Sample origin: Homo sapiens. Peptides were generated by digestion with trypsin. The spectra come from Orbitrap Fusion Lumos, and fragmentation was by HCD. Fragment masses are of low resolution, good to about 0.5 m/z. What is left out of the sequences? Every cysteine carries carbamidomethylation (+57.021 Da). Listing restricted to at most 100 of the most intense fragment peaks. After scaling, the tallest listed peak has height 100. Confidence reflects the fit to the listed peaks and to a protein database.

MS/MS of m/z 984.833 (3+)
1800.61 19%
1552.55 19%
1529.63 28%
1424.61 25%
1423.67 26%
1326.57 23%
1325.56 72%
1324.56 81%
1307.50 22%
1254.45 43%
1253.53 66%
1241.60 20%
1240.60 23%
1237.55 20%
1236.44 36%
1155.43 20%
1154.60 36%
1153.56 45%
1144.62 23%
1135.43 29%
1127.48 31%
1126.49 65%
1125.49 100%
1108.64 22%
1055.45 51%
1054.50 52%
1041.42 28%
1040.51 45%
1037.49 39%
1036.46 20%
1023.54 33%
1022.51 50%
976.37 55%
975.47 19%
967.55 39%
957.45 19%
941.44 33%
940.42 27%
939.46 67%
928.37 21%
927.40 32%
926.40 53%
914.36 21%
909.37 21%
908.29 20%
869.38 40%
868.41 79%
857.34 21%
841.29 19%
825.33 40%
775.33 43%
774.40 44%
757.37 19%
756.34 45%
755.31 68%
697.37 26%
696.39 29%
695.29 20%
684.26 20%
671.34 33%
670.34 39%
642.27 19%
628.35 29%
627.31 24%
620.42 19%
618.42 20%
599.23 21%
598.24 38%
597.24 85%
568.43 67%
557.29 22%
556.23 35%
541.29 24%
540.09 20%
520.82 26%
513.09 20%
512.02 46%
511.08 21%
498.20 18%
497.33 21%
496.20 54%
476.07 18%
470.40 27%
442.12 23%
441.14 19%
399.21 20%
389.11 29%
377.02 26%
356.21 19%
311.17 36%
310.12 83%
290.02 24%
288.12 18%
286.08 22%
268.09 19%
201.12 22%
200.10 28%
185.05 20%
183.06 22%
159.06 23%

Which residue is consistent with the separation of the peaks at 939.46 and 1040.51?
Gap 101.05: threonine (T), residue mass 101.05.

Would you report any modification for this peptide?
The answer is no.

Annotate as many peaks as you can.
y9 (1125.49) | y4 (597.24) | y2 (310.12) | y11 (1324.56) | b9 (868.41) | y11 M+1 (1325.56) | b8 (755.31) | b10 (939.46) | y10 (1253.53) | y9 M+1 (1126.49) | y3 (496.20) | y7 (926.40) | y8 (1054.50) | b11-H2O (1022.51) | b11 (1040.51) | b12 (1153.56) | y10 M+1 (1254.45) | b9 M+1 (869.38) | y6 (825.33) | y4 M+1 (598.24) | b12 M+1 (1154.60) | b5 (556.23) | b11-H2O M+1 (1023.54) | y7 M+1 (927.40) | y5 (696.39) | a2 (200.10) | b11 M+1 (1041.42) | b15 (1529.63) | b10 2+ (470.40) | b10 M+1 (940.42) | b11 2+ (520.82) | y12 (1423.67) | y12 M+1 (1424.61) | b6 (627.31) | immonium W (159.06) | b13 (1240.60) | y3 M+1 (497.33) | y7-NH3 (909.37) | y14 2+ (857.34) | b18 2+ (914.36) | a4 (399.21) | y7-H2O (908.29) | y8-H2O (1036.46) | b7 (684.26) | b13 M+1 (1241.60) | y16 2+ (957.45) | b3 (356.21)

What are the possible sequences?
KVQAEAGAIATLSCEVAQAQTEVTWYK 99%

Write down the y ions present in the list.
y2, y3, y4, y5, y6, y7, y8, y9, y10, y11, y12, y14 and y16.

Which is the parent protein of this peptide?
Obscurin (OBSCN, Q5VST9), residues 1359 to 1385.

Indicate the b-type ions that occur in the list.
b3, b5, b6, b7, b8, b9, b10, b11, b12, b13, b15 and b18.